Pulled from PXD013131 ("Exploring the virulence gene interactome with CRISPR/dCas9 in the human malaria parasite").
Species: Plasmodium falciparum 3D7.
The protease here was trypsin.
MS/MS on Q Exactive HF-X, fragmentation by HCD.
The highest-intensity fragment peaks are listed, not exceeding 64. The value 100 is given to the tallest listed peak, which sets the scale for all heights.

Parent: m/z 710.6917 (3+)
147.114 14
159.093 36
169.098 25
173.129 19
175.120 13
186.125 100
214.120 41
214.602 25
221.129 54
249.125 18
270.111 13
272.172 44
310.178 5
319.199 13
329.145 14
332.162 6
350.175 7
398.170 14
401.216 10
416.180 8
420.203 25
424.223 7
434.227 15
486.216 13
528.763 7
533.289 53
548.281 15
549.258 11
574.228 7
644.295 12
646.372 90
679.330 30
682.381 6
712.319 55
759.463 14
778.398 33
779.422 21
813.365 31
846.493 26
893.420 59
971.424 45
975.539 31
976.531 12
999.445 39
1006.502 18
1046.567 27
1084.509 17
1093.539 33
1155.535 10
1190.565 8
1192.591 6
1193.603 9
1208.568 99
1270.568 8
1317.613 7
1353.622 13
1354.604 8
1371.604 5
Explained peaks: 175.120 is y1 | 420.203 is y3 | 486.216 is b8^2 | 533.289 is y4 | 646.372 is y5 | 759.463 is y6 | 846.493 is y7 | 971.424 is b8 | 975.539 is y8 | 1046.567 is y9 | 1084.509 is b9 | 1155.535 is b10 | 1353.622 is b12-H2O | 1354.604 is b12-NH3
Putative IDs:
1. IFEEHSNNIAESILIMNR, 99%
Molecular formula: C92H148N26O30S | Theoretical neutral mass: 2129.0575 Da | Cleavages seen: 9 of 17 | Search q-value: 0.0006 | Protein's organism: Plasmodium falciparum | Residues whose order the peaks leave open: I1-N8, M16-N17
Probable co-eluting peptide: QYANDNGVDGVWTYDDATK (3+, m/z 711.31): 147.114 is y1 | 319.199 is y3 | 434.227 is y4 | 712.319 is y6 | 813.365 is y7 | 999.445 is y8 | 1270.568 is y11